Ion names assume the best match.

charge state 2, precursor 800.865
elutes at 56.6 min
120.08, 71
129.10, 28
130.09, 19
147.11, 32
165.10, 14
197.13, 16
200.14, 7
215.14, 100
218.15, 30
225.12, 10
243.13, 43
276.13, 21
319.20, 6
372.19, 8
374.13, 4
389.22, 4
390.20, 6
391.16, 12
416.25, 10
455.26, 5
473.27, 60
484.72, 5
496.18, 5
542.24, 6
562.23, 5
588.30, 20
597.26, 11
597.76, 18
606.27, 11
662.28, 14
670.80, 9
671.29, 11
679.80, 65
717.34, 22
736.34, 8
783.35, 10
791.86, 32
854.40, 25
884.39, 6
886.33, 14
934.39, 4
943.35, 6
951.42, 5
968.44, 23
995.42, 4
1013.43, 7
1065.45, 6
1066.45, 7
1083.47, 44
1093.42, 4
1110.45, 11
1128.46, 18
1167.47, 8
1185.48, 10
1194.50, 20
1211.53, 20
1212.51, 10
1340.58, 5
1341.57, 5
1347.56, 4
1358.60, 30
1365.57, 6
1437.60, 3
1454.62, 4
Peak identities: 147.11 [y1]; 218.15 [y2]; 319.20 [y3]; 416.25 [y4]; 473.27 [y5]; 588.30 [y6]; 717.34 [y7]; 854.40 [y8]; 968.44 [y9]; 484.72 [y9^2]; 1083.47 [y10]; 542.24 [y10^2]; 1211.53 [y11]; 606.27 [y11^2]; 1358.60 [y12]; 679.80 [y12^2]; 736.34 [y13^2]; 243.13 [b2]; 390.20 [b3]; 884.39 [b7]; 1013.43 [b8]; 1128.46 [b9]; 1185.48 [b10]; 1454.62 [b13]; 129.10 [y1-H2O]; 130.09 [y1-NH3]; 200.14 [y2-H2O]; 455.26 [y5-H2O]; 951.42 [y9-NH3]; 1065.45 [y10-H2O]; 1066.45 [y10-NH3]; 1194.50 [y11-NH3]; 597.26 [y11-H2O^2]; 597.76 [y11-NH3^2]; 1340.58 [y12-H2O]; 1341.57 [y12-NH3]; 670.80 [y12-H2O^2]; 671.29 [y12-NH3^2]; 225.12 [b2-H2O]; 372.19 [b3-H2O]; 995.42 [b8-H2O]; 1110.45 [b9-H2O]; 1167.47 [b10-H2O]; 1365.57 [b12-H2O]; 1437.60 [b13-NH3]; 215.14 [a2]; 791.86 [parent-H2O^2]; 276.13 [internal FQ]; 389.22 [internal IFQ]; 391.16 [internal FQD]; 496.18 [internal DNHE]; 120.08 [imm F]
Potential peptides:
1. EIFQDNHEDGPTAK (0.99)
Formula: C68H101N19O26
Theoretical neutral mass: 1599.7165 Da
Intensity explained: 90%
Bonds covered: 13 of 13
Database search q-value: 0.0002
Protein: X-ray repair cross-complementing protein 5 (XRCC5, P13010)
Species: Homo sapiens
Measured neutral mass: 1599.715 Da

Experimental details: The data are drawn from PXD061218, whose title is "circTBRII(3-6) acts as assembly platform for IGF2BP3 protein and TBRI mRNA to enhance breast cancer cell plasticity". Sample source (organism): Homo sapiens. Conditions of this sample: strain: MDA-MB-231; material: cell lysate; extract: RNA pull-down with biotinylated antisense probe, on-bead tryptic digest. The protease here was trypsin. Fragmentation by HCD; spectra measured on Orbitrap Exploris 480.